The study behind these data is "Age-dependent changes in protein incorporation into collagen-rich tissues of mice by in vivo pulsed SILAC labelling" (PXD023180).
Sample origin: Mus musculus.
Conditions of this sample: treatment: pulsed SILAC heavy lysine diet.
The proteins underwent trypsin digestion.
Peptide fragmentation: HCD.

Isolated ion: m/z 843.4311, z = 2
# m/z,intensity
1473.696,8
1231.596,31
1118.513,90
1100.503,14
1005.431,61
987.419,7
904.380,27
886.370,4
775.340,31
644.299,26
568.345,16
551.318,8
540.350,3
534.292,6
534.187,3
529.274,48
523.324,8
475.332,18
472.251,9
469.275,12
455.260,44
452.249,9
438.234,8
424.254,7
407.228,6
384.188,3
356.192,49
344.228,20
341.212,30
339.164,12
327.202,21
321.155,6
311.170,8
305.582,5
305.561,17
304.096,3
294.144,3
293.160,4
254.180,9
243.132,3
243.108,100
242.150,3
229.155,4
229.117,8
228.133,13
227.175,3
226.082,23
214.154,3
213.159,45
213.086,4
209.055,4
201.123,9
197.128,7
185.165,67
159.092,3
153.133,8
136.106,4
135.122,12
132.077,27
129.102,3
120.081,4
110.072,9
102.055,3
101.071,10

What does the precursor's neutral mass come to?
Neutral mass: 1684.848 Da; formula: (m/z − 1.00728) × 2.

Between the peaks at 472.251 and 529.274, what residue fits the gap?
The peaks are 57.023 apart, matching glycine (G) with residue mass 57.021.

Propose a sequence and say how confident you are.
{"VINQILTEMDGMSTK(+6.02)": "99%"}

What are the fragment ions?
243.108 is internal-NQ | 1118.513 is y10 | 185.165 is a2 | 1005.431 is y9 | 356.192 is internal-INQ | 529.274 is y5 | 213.159 is b2 | 455.260 is b4 | 775.340 is y7 | 1231.596 is y11 | 341.212 is y3 | 904.380 is y8 | 644.299 is y6 | 327.202 is b3 | 568.345 is b5 | 1100.503 is y10-H2O | 228.133 is internal-IN | 135.122 is y1-H2O | 469.275 is internal-INQI | 101.071 is immonium Q | 254.180 is y2 | 472.251 is y4 | 153.133 is y1 | 551.318 is b5-NH3 | 1473.696 is y13 | 438.234 is b4-NH3 | 987.419 is y9-H2O | 886.370 is y8-H2O | 136.106 is y1-NH3 | 242.150 is internal-QI | 540.350 is a5 | 227.175 is internal-IL | 102.055 is immonium E | 214.154 is internal-QI-CO | 304.096 is internal-MDG

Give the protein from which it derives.
Transitional endoplasmic reticulum ATPase (Vcp, Q01853), residues 600 to 614.

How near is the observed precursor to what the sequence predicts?
Theoretical m/z = 843.4308, thus error = +0.3 ppm.